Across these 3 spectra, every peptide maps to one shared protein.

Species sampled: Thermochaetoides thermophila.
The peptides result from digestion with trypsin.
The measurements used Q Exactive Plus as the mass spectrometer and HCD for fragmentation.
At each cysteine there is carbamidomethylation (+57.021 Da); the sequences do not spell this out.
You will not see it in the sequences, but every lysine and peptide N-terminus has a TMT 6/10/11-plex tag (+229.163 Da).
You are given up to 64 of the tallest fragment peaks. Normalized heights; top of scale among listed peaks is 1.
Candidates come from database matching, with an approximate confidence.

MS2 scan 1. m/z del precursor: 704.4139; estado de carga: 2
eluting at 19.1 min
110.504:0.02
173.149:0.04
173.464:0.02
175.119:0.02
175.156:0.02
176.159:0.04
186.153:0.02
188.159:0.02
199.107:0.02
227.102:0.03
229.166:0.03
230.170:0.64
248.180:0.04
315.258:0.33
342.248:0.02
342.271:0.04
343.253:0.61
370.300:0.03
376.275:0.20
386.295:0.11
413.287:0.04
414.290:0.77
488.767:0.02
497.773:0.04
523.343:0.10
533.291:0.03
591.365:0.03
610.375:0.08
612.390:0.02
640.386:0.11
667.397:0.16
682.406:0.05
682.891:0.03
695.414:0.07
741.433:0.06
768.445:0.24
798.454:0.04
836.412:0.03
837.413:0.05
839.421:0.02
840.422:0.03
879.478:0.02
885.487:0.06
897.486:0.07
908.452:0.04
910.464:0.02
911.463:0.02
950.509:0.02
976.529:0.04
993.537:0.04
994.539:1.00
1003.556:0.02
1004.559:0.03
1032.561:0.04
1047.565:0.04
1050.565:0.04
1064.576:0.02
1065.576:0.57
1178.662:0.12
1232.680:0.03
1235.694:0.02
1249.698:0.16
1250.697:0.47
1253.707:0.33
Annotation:
376.275  y1
523.343  y2
610.375  y3
667.397  y4
768.445  y5
897.486  y6
994.539  y7
497.773  y7++
1065.576  y8
533.291  y8++
343.253  b1
414.290  b2
640.386  b4
741.433  b5
798.454  b6
885.487  b7
1032.561  b8
879.478  y6-H2O
976.529  y7-H2O
488.767  y7-H2O++
1047.565  y8-H2O
315.258  a1
386.295  a2
612.390  a4
1004.559  a8
695.414  precursor-H2O++
199.107  PE-CO internal
227.102  PE internal
230.170  intact tag
Proposed peptide: IAPETGSFK
Confidence: 0.99

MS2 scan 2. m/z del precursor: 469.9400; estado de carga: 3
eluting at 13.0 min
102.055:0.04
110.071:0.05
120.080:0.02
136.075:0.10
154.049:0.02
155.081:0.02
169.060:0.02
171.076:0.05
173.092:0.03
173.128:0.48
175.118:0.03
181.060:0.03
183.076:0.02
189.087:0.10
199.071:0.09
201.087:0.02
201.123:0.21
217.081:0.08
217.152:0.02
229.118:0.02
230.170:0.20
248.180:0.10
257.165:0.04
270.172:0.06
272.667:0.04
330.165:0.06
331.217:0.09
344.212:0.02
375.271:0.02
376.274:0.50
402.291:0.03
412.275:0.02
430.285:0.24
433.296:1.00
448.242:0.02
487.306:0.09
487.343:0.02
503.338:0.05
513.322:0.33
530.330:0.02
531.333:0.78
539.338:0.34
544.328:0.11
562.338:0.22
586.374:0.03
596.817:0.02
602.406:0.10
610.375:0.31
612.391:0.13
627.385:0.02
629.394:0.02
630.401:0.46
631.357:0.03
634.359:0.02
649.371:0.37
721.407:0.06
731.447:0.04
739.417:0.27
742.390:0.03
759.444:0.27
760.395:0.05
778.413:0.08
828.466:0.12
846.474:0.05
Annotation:
376.274  y1
433.296  y2
217.152  y2++
562.338  y3
649.371  y4
778.413  y5
331.217  b1
430.285  b2
531.333  b3
630.401  b4
759.444  b5
846.474  b6
544.328  y3-H2O
272.667  y3-H2O++
631.357  y4-H2O
760.395  y5-H2O
412.275  b2-H2O
513.322  b3-H2O
612.391  b4-H2O
828.466  b6-H2O
402.291  a2
503.338  a3
602.406  a4
731.447  a5
173.128  VT-CO internal
189.087  ES-CO internal
199.071  ES-H2O internal
201.123  VT internal
217.081  ES internal
229.118  VE internal
330.165  TVE internal
102.055  imm(E)
230.170  intact tag
Proposed peptide: TVTVESEGK
Confidence: 0.99

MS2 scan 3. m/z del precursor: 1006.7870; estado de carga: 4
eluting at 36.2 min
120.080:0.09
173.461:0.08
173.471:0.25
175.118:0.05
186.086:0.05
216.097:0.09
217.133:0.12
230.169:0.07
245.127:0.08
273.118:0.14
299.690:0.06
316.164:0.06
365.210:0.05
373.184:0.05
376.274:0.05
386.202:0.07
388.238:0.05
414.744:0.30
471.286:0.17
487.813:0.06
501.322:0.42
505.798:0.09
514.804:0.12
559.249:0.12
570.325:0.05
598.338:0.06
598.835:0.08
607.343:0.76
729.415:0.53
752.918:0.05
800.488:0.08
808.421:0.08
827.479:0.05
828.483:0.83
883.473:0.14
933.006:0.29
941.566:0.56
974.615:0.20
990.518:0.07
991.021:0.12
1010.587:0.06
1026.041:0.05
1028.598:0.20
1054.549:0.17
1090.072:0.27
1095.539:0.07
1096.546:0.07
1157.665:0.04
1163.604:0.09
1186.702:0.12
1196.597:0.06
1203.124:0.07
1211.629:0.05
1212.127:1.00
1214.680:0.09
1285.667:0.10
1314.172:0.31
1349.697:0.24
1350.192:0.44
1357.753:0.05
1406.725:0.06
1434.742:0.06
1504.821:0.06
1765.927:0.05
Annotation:
175.118  y1
974.615  y6
487.813  y6++
1186.702  y8
1357.753  y10
1504.821  y11
752.918  y11++
1765.927  y14
883.473  y14++
933.006  y15++
990.518  y16++
1026.041  y17++
1054.549  y18++
1090.072  y19++
1163.604  y20++
1212.127  y21++
808.421  y21+++
1285.667  y22++
1314.172  y23++
1349.697  y24++
1434.742  y26++
388.238  b2
501.322  b3
729.415  b5
828.483  b6
941.566  b7
1028.598  b8
1203.124  y21-H2O++
1010.587  b8-H2O
800.488  a6
186.086  QG internal
216.097  SQ internal
217.133  FP-CO internal
245.127  FP internal
273.118  SQG internal
316.164  PFA internal
373.184  AGFP internal
386.202  LSQG internal
559.249  PFAGAD internal
120.080  imm(F)
230.169  intact tag
991.021  y16++ iso1
1350.192  y24++ iso1
Proposed peptide: ASIPMVLSQGIAGFPFAGADVGGFFGNPDKDLLTR
Confidence: 0.99

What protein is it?
alpha-glucosidase (CTHT_0064960, G0SG42, Chaetomium thermophilum).

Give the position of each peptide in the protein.
IAPETGSFK (67-75), ASIPMVLSQGIAGFPFAGADVGGFFGNPDKDLLTR (643-677), TVTVESEGK (932-940).

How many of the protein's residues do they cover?
Sequence coverage is 5% (53 of 977 residues).